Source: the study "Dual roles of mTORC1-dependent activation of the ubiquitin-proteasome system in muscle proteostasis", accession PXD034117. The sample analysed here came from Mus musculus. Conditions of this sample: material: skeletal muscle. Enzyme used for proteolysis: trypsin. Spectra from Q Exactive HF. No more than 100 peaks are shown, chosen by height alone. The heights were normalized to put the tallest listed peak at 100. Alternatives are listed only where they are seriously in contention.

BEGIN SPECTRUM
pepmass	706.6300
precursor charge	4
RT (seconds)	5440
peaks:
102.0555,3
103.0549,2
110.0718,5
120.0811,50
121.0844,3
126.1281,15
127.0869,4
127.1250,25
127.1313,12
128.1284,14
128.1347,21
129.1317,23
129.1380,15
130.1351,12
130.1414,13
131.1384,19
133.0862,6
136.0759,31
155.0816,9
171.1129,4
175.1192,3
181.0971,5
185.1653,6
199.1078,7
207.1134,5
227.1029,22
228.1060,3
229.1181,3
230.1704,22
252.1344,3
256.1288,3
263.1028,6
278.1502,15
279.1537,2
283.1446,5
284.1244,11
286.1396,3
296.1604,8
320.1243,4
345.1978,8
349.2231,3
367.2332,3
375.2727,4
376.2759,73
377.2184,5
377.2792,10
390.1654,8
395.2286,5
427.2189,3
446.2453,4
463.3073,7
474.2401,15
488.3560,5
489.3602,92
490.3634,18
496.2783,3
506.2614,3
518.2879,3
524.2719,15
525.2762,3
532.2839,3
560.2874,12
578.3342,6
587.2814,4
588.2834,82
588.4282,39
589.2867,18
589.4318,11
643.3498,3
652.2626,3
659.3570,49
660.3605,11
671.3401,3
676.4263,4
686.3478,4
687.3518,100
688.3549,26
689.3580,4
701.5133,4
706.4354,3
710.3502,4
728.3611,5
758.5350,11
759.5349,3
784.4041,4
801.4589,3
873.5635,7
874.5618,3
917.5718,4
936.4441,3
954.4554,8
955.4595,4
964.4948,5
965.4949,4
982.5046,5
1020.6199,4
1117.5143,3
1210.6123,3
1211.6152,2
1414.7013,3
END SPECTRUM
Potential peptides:
1) [TMT6plex]-DENVPPTVEFGPEYFDGLVIK[TMT6plex], probability 99%
Modified residues: a TMT 6/10/11-plex tag on the N-terminus and a TMT 6/10/11-plex tag on K21; Formula: C126[13C]8H201N25[15N]2O39; Calculated monoisotopic mass: 2822.4784 Da; Error: +4.4 ppm; Share of listed intensity explained: 88%; Bonds covered: 14 of 20; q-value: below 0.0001; Taxon: Mus musculus; Measured neutral mass: 2822.491 Da
Identified fragments: 376.2759 (y1), 489.3602 (y2), 588.4282 (y3), 701.5133 (y4), 758.5350 (y5), 873.5635 (y6), 345.1978 (b1), 474.2401 (b2), 588.2834 (b3), 687.3518 (b4), 784.4041 (b5), 982.5046 (b7), 1210.6123 (b9), 1414.7013 (b11), 964.4948 (b7-H2O), 446.2453 (a2), 560.2874 (a3), 659.3570 (a4), 127.0869 (int. GP-CO), 155.0816 (int. GP), 171.1129 (int. GL), 181.0971 (int. PT-H2O), 199.1078 (int. PT), 227.1029 (int. PE), 229.1181 (int. VE), 263.1028 (int. FD), 278.1502 (int. PPT-H2O), 284.1244 (int. GPE), 286.1396 (int. DGL), 296.1604 (int. PPT), 320.1243 (int. FDG), 390.1654 (int. PEY), 395.2286 (int. VPPT), 427.2189 (int. PTVE), 524.2719 (int. PPTVE), 652.2626 (int. PEYFD), 671.3401 (int. PPTVEF), 102.0555 (imm E), 120.0811 (imm F), 136.0759 (imm Y), 230.1704 (whole tag), 126.1281 (reporter), 127.1250 (reporter), 127.1313 (reporter), 128.1284 (reporter), 128.1347 (reporter), 129.1317 (reporter), 129.1380 (reporter), 130.1351 (reporter), 130.1414 (reporter), 131.1384 (reporter), 121.0844 (imm F iso1), 228.1060 (int. PE iso1), 279.1537 (int. PPT-H2O iso1), 377.2792 (y1 iso1), 490.3634 (y2 iso1), 525.2762 (int. PPTVE iso1), 589.2867 (b3 iso1), 589.4318 (y3 iso1), 660.3605 (a4 iso1), 688.3549 (b4 iso1), 689.3580 (b4 iso2), 759.5349 (y5 iso1), 874.5618 (y6 iso1), 965.4949 (b7-H2O iso1), 1211.6152 (b9 iso1)